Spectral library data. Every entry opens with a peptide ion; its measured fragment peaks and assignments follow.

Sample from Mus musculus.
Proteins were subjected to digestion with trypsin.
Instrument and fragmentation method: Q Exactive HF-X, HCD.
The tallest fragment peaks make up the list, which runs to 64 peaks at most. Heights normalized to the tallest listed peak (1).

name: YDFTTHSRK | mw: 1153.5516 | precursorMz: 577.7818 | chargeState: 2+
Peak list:
84.045  0.14
84.081  0.40 "K-NH3 immonium"
86.097  0.61
101.071  0.11
102.055  0.19
110.072  0.24 "H immonium"
120.081  0.52 "F immonium"
129.102  0.70 "y1-H2O"
130.087  0.32 "y1-NH3"
136.076  0.90 "Y immonium"
147.113  0.34 "y1"
155.081  0.31
167.056  0.12
171.113  0.26
173.092  0.78
175.119  0.13
181.097  0.13
199.108  0.23
200.139  0.24
201.087  0.86
201.122  0.25
216.411  0.15
221.085  0.13
229.118  0.12
233.092  0.14
234.145  0.15
239.095  0.25
251.103  0.31 "a2"
260.197  0.16
272.125  0.26
279.098  0.57 "b2"
285.009  0.20
299.062  0.21
303.177  0.10
343.207  0.10
345.177  0.10
355.070  1.00
362.203  0.13
365.205  0.15 "y6++"
385.087  0.18
390.246  0.18 "y3"
398.176  0.15
426.164  0.10 "b3"
429.732  0.12 "y7-H2O++"
438.737  0.52 "y7++"
464.235  0.10
496.252  0.33 "y8++"
513.735  0.10
525.268  0.29
527.305  0.36 "y4"
528.777  0.11
568.776  0.17 "p-H2O++"
593.307  0.19
628.352  0.42 "y5"
638.352  0.13
725.382  0.51
729.399  0.38 "y6"
748.361  0.10
824.457  0.10
876.468  0.22 "y7"
882.451  0.13
927.453  0.11
953.486  0.26
955.498  0.14
Confidence: 0.99

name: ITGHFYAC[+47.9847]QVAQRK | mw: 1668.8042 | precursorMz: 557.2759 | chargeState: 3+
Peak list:
120.081  0.21 "F immonium"
129.102  0.67 "y1-H2O"
130.086  0.21 "y1-NH3"
136.076  0.27 "Y immonium"
142.122  0.07
143.118  0.22 "VA-CO internal"
147.112  0.30 "y1"
171.112  0.11 "VA internal"
175.118  0.14
183.113  0.08
185.164  0.07
186.124  0.07
187.144  0.12 "a2"
195.087  0.10 "GH internal"
207.135  0.08
226.118  0.08
251.658  0.60 "y4++"
267.114  0.12
283.142  0.07
296.133  0.14 "TGH internal"
301.192  0.40 "y5++"
303.178  0.08
303.213  0.20 "y2"
342.155  0.08 "GHF internal"
356.214  0.22
356.709  0.37 "y6-NH3++"
365.220  0.13 "y6++"
374.212  0.17
409.219  0.07 "b4"
411.232  0.07
414.247  0.07 "y3-NH3"
417.217  0.07
431.273  0.40 "y3"
443.201  0.07 "TGHF internal"
485.285  0.08 "y4-NH3"
502.310  1.00 "y4"
529.341  0.10
530.591  0.08
539.323  0.09
601.382  0.24 "y5"
661.332  0.08
671.393  0.07
677.301  0.22
679.327  0.12
706.911  0.07
714.840  0.11
719.346  0.13 "b6"
729.428  0.13 "y6"
750.433  0.24
772.384  0.07 "b7-H2O"
778.861  0.17 "y13++"
790.386  0.25 "b7"
791.398  0.19
805.370  0.08
828.900  0.09
833.423  0.10
859.403  0.10
873.412  0.17
874.393  0.08
880.423  0.10 "y7"
951.456  0.11 "y8"
956.356  0.07
987.452  0.07
1114.519  0.09 "y9"
Confidence: 0.90